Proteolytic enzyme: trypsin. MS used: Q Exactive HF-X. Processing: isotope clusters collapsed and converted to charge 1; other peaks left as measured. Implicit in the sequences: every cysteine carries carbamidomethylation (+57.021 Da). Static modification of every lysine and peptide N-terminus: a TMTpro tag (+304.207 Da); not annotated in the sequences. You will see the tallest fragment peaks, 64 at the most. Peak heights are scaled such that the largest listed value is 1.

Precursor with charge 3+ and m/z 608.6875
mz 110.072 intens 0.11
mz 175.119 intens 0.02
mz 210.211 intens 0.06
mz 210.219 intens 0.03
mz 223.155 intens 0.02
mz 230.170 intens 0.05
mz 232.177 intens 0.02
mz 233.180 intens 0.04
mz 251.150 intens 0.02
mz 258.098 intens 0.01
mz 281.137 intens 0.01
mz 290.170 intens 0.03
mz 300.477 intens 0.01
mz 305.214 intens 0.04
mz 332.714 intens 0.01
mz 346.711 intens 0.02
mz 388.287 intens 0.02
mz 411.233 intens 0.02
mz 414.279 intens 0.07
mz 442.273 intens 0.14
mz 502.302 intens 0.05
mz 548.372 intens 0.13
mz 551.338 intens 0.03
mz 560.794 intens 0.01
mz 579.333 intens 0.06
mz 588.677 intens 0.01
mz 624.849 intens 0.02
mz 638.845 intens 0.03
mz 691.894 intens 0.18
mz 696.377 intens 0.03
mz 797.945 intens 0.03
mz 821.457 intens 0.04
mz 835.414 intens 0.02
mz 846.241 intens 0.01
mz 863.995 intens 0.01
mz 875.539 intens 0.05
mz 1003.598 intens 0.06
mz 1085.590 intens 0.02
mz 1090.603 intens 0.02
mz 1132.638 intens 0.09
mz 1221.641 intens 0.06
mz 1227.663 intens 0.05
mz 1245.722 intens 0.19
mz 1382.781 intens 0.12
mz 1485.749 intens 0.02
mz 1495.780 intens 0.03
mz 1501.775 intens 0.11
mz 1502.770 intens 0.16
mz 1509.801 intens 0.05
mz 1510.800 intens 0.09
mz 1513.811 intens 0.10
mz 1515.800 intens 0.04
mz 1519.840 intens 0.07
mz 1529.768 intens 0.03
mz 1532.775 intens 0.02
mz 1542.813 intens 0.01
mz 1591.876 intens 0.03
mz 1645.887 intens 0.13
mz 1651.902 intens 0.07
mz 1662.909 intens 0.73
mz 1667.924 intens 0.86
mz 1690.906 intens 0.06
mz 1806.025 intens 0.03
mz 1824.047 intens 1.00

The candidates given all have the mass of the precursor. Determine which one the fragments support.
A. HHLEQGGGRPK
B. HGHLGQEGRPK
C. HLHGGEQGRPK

A. Looking at matched b and y ions, we get 16 for A, 6 for B and 8 for C.

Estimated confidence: 99%
Identified fragments: 548.372 = y2 +PK, 875.539 = y6, 1003.598 = y7 +Q, 502.302 = y7 2+, 1132.638 = y8 +E, 1245.722 = y9 +L, 1382.781 = y10 +H, 691.894 = y10 2+, 442.273 = b1 +H, 579.333 = b2 +H, 290.170 = b2 2+, 346.711 = b3 2+ +L, 821.457 = b4 +E, 411.233 = b4 2+, 560.794 = b8 2+, 638.845 = b9 2+ +R, 414.279 = a1, 551.338 = a2, 1824.047 = parent, 110.072 = immonium H, 305.214 = tag ion